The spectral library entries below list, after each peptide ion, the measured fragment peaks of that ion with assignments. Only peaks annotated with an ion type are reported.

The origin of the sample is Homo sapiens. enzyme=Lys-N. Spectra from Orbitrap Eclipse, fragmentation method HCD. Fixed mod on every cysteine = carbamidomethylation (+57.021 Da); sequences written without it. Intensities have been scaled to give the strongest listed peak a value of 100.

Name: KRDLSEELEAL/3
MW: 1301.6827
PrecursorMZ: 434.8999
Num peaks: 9
132.102 100 y1
203.139 30 y2
429.715 54 b7(2+)
486.259 40 b8(2+)
550.783 24 b9(2+)
711.378 11 b6-18
729.390 15 b6
858.432 62 b7
971.504 30 b8
Confidence: 99%